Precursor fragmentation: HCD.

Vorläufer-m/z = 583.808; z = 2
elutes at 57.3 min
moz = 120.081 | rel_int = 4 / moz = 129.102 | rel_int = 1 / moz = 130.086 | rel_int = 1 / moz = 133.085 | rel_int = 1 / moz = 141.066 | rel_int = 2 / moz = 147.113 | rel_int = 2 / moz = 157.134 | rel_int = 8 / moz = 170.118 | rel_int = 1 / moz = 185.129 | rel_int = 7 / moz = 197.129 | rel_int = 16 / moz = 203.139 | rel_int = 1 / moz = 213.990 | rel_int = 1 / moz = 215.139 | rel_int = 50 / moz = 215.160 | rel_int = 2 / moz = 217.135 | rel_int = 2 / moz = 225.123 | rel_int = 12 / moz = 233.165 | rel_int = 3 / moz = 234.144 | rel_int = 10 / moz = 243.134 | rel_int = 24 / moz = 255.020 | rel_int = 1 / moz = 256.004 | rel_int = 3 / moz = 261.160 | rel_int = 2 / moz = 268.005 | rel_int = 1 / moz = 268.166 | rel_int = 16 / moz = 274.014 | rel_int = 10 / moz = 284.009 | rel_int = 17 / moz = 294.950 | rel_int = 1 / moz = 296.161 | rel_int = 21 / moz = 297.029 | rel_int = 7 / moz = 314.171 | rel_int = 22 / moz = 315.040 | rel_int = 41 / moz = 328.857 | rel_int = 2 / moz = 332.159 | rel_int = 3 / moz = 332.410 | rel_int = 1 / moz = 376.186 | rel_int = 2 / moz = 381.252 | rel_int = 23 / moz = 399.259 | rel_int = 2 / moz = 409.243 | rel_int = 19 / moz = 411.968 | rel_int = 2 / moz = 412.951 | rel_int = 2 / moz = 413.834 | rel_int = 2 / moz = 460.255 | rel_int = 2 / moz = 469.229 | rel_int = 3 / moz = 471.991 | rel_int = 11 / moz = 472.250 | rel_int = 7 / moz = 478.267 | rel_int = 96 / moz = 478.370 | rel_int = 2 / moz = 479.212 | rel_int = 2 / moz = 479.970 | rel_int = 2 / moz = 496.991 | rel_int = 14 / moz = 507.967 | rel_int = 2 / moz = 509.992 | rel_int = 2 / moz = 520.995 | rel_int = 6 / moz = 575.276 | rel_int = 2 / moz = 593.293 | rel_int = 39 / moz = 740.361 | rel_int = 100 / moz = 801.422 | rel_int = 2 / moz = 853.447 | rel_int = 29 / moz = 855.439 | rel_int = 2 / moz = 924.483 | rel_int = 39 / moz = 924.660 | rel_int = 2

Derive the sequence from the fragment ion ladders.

Taking the precursor at m/z 583.808 with its charge of 2+, we get a neutral mass of 1165.601 Da.

y fragments, read from the C-terminus, starting with one water and one proton (19.018):
y1 147.113: +128.095 = K
y2 234.144: +87.031 = S
y4 478.267: +244.123 = maybe F + P, or L/I + M; order not shown
y5 593.293: +115.026 = D
y6 740.361: +147.068 = F
y7 853.447: +113.086 = L/I
y8 924.483: +71.036 = A
MH+ - last y ion: 242.13 = maybe E + L/I, or K + N; order not shown

b ladder, read from the N-terminal end, beginning with a proton (1.007):
b2 243.134: +242.127 = maybe E + L/I, or K + N; order not shown
b3 314.171: +71.037 = A

Result: [242.127]ALFD[244.123]SK, incomplete where a mass is shown. Mass does not tell L from I, so L stands for either.

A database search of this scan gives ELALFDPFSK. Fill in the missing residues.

The gap of 242.127 is EL, calculated 242.127.
The gap of 244.123 is PF, calculated 244.121.
Whole peptide: calculated 1165.602 Da, measured 1165.601.

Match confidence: secure
Matched peaks: {"immonium F": 120.081, "y1-H2O": 129.102, "y1-NH3": 130.086, "y1": 147.113, "internal-LA-CO": 157.134, "internal-LA": 185.129, "a2": 215.139, "b2-H2O": 225.123, "internal-LF-CO": 233.165, "y2": 234.144, "b2": 243.134, "internal-LF": 261.160, "b3-H2O": 296.161, "b3": 314.171, "internal-PFS": 332.159, "internal-LFD": 376.186, "b4-H2O": 409.243, "y4-H2O": 460.255, "y4": 478.267, "y5": 593.293, "y6": 740.361, "y7": 853.447, "y8": 924.483}